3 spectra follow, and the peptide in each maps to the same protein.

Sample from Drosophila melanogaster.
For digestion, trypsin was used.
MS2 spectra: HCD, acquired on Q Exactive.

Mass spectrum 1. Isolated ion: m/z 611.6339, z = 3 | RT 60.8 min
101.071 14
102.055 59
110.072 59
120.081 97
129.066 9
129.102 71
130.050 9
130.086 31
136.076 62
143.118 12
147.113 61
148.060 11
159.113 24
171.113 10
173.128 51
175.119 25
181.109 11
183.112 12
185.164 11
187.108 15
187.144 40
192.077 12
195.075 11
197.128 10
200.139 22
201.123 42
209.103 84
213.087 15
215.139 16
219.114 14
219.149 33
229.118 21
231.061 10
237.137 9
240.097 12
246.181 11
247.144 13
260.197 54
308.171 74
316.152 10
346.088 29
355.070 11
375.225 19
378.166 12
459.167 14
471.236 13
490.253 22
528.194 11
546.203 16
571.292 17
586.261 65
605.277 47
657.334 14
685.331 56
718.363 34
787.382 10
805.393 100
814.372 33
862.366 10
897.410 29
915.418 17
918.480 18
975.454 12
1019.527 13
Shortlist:
- AHVYDVETLSLDDDLK 0.99
Peak identities:
101.071 14 ?
102.055 59 imm(E)
110.072 59 imm(H)
120.081 97 ?
129.066 9 ?
129.102 71 y1-18
130.050 9 ?
130.086 31 y1-17
136.076 62 imm(Y)
143.118 12 ?
147.113 61 y1
148.060 11 ?
159.113 24 ?
171.113 10 ?
173.128 51 int LS-28
175.119 25 ?
181.109 11 a2
183.112 12 int LS-18
185.164 11 ?
187.108 15 ?
187.144 40 int TL-28
192.077 12 ?
195.075 11 ?
197.128 10 int TL-18
200.139 22 ?
201.123 42 int LS
209.103 84 b2
213.087 15 ?
215.139 16 int TL
219.114 14 ?
219.149 33 ?
229.118 21 int VE
231.061 10 int DD
237.137 9 int HV
240.097 12 ?
246.181 11 ?
247.144 13 ?
260.197 54 y2
308.171 74 b3
316.152 10 int SLD
346.088 29 int DDD
355.070 11 ?
375.225 19 y3
378.166 12 int VYD
459.167 14 ?
471.236 13 b4
490.253 22 y4
528.194 11 ?
546.203 16 ?
571.292 17 ?
586.261 65 b5
605.277 47 y5
657.334 14 a6
685.331 56 b6
718.363 34 y6
787.382 10 y7-18
805.393 100 y7
814.372 33 b7
862.366 10 ?
897.410 29 b8-18
915.418 17 b8
918.480 18 y8
975.454 12 ?
1019.527 13 y9

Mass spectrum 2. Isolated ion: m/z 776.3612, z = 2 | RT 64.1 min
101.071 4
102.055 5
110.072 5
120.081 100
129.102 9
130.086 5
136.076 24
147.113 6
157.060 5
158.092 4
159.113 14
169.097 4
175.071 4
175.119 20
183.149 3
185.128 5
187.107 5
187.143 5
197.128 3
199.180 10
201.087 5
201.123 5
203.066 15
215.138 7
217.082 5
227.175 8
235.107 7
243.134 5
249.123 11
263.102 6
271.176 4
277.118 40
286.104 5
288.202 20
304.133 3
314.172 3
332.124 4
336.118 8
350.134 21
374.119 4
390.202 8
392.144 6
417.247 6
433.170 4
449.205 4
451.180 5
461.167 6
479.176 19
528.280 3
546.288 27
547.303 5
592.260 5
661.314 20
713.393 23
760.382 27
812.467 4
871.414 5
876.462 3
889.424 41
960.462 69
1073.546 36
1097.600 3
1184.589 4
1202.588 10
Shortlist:
- SDFELAEVDEEIR 0.99
Peak identities:
101.071 4 ?
102.055 5 imm(E)
110.072 5 ?
120.081 100 imm(F)
129.102 9 ?
130.086 5 ?
136.076 24 ?
147.113 6 ?
157.060 5 ?
158.092 4 y1-17
159.113 14 ?
169.097 4 ?
175.071 4 a2
175.119 20 y1
183.149 3 ?
185.128 5 int LA
187.107 5 ?
187.143 5 ?
197.128 3 ?
199.180 10 ?
201.087 5 int AE
201.123 5 ?
203.066 15 b2
215.138 7 int EL-28
217.082 5 ?
227.175 8 ?
235.107 7 int DF-28
243.134 5 int EL
249.123 11 int FE-28
263.102 6 int DF
271.176 4 y2-17
277.118 40 int FE
286.104 5 ?
288.202 20 y2
304.133 3 ?
314.172 3 int ELA
332.124 4 b3-18
336.118 8 ?
350.134 21 b3
374.119 4 int DEE
390.202 8 int FEL
392.144 6 int DFE
417.247 6 y3
433.170 4 ?
449.205 4 ?
451.180 5 a4
461.167 6 b4-18
479.176 19 b4
528.280 3 y4-18
546.288 27 y4
547.303 5 ?
592.260 5 b5
661.314 20 y5
713.393 23 ?
760.382 27 y6
812.467 4 ?
871.414 5 y7-18
876.462 3 ?
889.424 41 y7
960.462 69 y8
1073.546 36 y9
1097.600 3 ?
1184.589 4 ?
1202.588 10 y10

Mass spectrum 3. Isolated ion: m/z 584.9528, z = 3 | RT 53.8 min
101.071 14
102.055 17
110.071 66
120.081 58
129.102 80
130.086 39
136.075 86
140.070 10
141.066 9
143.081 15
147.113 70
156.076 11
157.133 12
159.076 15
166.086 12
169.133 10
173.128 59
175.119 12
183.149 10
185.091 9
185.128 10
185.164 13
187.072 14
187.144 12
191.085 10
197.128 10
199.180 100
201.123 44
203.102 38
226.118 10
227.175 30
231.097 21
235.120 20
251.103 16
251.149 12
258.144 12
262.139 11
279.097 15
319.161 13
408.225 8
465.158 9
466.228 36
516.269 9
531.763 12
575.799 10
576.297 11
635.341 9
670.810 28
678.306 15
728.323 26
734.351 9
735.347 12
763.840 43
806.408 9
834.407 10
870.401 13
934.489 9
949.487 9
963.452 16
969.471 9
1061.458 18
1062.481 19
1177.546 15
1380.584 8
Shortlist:
- LLADYDVERPDFGDK 0.99
Peak identities:
101.071 14 ?
102.055 17 imm(E)
110.071 66 ?
120.081 58 imm(F)
129.102 80 y1-18
130.086 39 y1-17
136.075 86 imm(Y)
140.070 10 ?
141.066 9 ?
143.081 15 ?
147.113 70 y1
156.076 11 ?
157.133 12 int LA-28
159.076 15 int AD-28
166.086 12 ?
169.133 10 ?
173.128 59 ?
175.119 12 ?
183.149 10 ?
185.091 9 ?
185.128 10 int LA
185.164 13 ?
187.072 14 int AD
187.144 12 ?
191.085 10 ?
197.128 10 ?
199.180 100 a2
201.123 44 ?
203.102 38 ?
226.118 10 ?
227.175 30 b2
231.097 21 ?
235.120 20 ?
251.103 16 int DY-28
251.149 12 ?
258.144 12 ?
262.139 11 y2
279.097 15 int DY
319.161 13 y3
408.225 8 ?
465.158 9 int ADYD
466.228 36 y4
516.269 9 ?
531.763 12 y9(2+)
575.799 10 ?
576.297 11 b5
635.341 9 ?
670.810 28 y11(2+)
678.306 15 y6
728.323 26 y12(2+)
734.351 9 ?
735.347 12 ?
763.840 43 y13(2+)
806.408 9 ?
834.407 10 y7
870.401 13 ?
934.489 9 ?
949.487 9 ?
963.452 16 y8
969.471 9 ?
1061.458 18 ?
1062.481 19 ?
1177.546 15 y10
1380.584 8 ?

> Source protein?
RNA-binding protein 4F (Rnp4F, Q9W4D2).

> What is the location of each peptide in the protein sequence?
LLADYDVERPDFGDK (261-275), AHVYDVETLSLDDDLK (339-354), SDFELAEVDEEIR (447-459).

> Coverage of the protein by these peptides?
Coverage by residue: 44 of 941 (5%).